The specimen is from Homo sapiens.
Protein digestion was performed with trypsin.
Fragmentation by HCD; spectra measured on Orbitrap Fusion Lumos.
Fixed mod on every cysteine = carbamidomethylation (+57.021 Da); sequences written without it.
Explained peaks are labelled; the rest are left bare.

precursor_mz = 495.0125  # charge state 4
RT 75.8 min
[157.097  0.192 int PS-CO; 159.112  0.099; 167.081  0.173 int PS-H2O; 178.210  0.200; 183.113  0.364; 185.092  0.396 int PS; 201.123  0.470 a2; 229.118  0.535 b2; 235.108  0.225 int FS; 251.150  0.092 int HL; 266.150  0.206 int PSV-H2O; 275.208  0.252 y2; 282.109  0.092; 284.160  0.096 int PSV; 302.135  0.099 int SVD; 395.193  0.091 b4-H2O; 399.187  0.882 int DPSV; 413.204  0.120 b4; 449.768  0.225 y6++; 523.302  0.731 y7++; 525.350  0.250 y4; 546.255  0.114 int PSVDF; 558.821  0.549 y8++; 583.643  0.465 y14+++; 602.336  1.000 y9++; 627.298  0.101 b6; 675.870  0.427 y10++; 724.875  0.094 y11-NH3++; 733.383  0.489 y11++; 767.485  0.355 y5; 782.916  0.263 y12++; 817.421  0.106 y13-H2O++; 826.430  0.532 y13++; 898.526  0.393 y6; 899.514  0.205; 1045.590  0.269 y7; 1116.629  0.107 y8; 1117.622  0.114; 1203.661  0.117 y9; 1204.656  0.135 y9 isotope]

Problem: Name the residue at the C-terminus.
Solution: It is lysine (K).

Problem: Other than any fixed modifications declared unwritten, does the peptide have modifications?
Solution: Yes, a diglycine remnant of ubiquitin on K12.

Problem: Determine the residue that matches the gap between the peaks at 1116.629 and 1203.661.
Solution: The distance between the peaks is 87.032, which fits the residue mass of serine (S), 87.032.

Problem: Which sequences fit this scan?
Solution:
1. LDPSVDFSAFMK[GG]HLKK	0.99

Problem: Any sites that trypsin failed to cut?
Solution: The enzyme failed to cut after K15, giving a count of 1.

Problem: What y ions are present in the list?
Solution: y2, y4, y5, y6, y7, y8, y9, y10, y11, y12, y13 and y14.